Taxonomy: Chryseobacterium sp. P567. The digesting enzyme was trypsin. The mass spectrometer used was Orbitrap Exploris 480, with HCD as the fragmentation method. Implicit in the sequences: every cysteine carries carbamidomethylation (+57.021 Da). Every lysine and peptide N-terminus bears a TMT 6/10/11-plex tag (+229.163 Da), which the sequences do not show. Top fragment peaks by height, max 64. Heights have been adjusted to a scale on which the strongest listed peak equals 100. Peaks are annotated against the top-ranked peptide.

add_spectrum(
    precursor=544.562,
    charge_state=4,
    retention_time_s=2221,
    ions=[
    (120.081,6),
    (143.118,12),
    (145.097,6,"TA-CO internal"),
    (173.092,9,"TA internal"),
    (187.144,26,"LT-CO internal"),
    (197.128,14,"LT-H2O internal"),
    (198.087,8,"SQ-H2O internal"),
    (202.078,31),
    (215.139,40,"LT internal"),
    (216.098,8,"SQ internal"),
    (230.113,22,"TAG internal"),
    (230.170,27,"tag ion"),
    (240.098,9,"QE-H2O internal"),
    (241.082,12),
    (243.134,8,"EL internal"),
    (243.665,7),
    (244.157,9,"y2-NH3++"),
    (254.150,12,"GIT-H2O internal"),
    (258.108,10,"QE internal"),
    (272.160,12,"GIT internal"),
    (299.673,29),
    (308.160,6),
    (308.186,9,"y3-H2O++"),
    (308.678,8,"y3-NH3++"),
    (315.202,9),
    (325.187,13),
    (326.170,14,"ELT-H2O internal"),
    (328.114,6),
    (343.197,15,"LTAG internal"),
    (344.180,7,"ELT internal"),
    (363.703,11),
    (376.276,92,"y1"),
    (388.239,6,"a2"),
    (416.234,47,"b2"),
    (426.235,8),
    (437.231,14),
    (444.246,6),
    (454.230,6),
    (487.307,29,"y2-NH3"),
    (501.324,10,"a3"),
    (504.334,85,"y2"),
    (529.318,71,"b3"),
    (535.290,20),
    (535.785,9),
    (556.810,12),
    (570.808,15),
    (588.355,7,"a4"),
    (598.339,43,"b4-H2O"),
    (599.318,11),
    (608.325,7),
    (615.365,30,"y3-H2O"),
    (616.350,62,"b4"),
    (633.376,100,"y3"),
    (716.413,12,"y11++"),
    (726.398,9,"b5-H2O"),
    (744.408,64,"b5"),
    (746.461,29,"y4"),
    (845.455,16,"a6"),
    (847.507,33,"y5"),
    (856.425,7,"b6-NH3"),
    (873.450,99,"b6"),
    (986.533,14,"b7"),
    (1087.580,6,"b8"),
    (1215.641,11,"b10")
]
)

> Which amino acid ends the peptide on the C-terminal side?
The residue is lysine (K).

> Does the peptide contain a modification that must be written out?
No modification to report.

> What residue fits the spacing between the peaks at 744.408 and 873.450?
Here the gap is 129.042, a match for glutamate (E) with its residue mass of 129.043.

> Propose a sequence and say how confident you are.
GELSQELTAGITIEQK
Reliability: 99%

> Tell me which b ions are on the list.
b2, b3, b4, b5, b6, b7, b8 and b10.

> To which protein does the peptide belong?
Large ribosomal subunit protein uL6 (rplF, A0A1Z3W7M0, Chryseobacterium indologenes), residues 31 to 46 (not unique: other genes encoding it, 1).